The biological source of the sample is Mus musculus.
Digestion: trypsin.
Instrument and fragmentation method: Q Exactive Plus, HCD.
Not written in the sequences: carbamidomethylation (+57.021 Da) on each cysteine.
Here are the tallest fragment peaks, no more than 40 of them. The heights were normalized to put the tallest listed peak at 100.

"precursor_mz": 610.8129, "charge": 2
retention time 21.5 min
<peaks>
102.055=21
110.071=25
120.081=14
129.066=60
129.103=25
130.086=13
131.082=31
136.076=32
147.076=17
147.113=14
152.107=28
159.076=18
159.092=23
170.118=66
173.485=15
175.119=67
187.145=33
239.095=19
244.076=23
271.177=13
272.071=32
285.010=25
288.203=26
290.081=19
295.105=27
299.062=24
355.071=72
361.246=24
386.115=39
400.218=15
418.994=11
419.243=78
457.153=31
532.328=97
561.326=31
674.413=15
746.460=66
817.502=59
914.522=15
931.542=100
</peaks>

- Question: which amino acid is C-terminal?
  R, arginine.

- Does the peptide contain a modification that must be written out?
  Yes. Modification list: hydroxyisobutyrylation on K5.

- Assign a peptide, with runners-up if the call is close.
  ECNAK(hib)IMIR (0.90)

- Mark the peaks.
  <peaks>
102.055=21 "a1+"
110.071=25 "n/a"
120.081=14 "n/a"
129.066=60 "n/a"
129.103=25 "n/a"
130.086=13 "n/a"
131.082=31 "n/a"
136.076=32 "n/a"
147.076=17 "n/a"
147.113=14 "n/a"
152.107=28 "n/a"
159.076=18 "n/a"
159.092=23 "n/a"
170.118=66 "n/a"
173.485=15 "n/a"
175.119=67 "y1+"
187.145=33 "n/a"
239.095=19 "n/a"
244.076=23 "n/a"
271.177=13 "y2-NH3+"
272.071=32 "b2-H2O+"
285.010=25 "n/a"
288.203=26 "y2+"
290.081=19 "b2+"
295.105=27 "n/a"
299.062=24 "n/a"
355.071=72 "n/a"
361.246=24 "n/a"
386.115=39 "b3-H2O+"
400.218=15 "NAK(hib) internal"
418.994=11 "n/a"
419.243=78 "y3+"
457.153=31 "b4-H2O+"
532.328=97 "y4+"
561.326=31 "n/a"
674.413=15 "n/a"
746.460=66 "y5+"
817.502=59 "y6+"
914.522=15 "y7-NH3+"
931.542=100 "y7+"
</peaks>

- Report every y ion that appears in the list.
  y1, y2, y3, y4, y5, y6 and y7.

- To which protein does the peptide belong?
  Splicing factor 1 (Sf1, Q64213), residues 170 to 178.

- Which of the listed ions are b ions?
  b2.